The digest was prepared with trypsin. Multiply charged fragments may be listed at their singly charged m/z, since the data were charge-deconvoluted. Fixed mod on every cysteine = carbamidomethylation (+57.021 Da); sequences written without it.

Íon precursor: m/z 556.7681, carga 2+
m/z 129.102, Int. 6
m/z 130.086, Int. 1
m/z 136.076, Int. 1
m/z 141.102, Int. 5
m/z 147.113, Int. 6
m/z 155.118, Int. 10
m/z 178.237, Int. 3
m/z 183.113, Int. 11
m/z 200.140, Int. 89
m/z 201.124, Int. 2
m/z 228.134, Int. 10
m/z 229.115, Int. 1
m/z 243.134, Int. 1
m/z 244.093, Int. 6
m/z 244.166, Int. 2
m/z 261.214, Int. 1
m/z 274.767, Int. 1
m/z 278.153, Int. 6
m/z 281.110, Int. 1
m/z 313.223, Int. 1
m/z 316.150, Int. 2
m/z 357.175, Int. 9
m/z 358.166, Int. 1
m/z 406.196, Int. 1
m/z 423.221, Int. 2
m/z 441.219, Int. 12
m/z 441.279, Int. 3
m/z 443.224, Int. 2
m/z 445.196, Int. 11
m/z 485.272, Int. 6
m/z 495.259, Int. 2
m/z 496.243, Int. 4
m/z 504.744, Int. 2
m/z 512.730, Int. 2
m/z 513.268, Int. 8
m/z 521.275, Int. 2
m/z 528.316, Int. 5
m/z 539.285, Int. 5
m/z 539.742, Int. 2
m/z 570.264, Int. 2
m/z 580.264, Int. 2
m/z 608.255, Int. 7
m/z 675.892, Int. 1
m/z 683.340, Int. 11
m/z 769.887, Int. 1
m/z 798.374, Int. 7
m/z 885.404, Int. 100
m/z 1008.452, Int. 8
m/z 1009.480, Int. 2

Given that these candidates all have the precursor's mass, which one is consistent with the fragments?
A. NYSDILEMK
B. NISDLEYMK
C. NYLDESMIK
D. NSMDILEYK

Answer: B, NISDLEYMK. b and y ions matched in the spectrum: 2 for A, 8 for B, 1 for C and 1 for D.

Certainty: 99%
Labelled peaks:
* 885.40 = y7
* 200.14 = a2
* 441.22 = y3
* 683.34 = y5
* 445.20 = int. SDLE
* 183.11 = int. IS-H2O
* 228.13 = b2
* 798.37 = y6
* 129.10 = y1-H2O
* 278.15 = y2
* 147.11 = y1
* 201.12 = int. IS
* 316.15 = int. ISD
* 570.26 = y4
* 406.20 = int. LEY
* 136.08 = imm(Y)
* 243.13 = int. LE
* 130.09 = y1-NH3